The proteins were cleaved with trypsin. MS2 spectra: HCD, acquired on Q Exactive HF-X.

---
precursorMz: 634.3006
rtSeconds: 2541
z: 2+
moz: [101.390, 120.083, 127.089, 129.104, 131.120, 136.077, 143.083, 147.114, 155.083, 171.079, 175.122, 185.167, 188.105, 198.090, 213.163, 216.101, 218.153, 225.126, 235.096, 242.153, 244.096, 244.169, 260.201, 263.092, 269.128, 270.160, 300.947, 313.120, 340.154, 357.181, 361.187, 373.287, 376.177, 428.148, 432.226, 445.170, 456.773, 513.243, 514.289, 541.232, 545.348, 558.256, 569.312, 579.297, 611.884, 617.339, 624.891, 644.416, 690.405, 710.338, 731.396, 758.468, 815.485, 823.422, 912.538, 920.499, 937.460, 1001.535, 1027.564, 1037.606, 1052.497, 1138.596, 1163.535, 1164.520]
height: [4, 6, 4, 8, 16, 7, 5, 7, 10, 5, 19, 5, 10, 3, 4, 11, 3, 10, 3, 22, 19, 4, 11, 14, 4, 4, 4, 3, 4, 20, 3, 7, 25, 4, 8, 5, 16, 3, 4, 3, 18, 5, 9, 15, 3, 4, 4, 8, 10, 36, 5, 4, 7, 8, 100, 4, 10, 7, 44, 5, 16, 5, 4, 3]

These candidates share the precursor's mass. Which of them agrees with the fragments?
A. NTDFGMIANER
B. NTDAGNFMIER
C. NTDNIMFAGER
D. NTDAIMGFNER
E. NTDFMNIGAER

Answer: C
Looking at matched b and y ions, we get 4 for A, 4 for B, 11 for C, 4 for D and 5 for E.

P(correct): 0.99
Peak identities: 175.122 is y1 | 361.187 is y3 | 432.226 is y4 | 579.297 is y5 | 710.338 is y6 | 823.422 is y7 | 937.460 is y8 | 1052.497 is y9 | 216.101 is b2 | 445.170 is b4 | 558.256 is b5 | 198.090 is b2-H2O | 313.120 is b3-H2O | 428.148 is b4-NH3 | 541.232 is b5-NH3 | 188.105 is a2 | 120.083 is imm(F)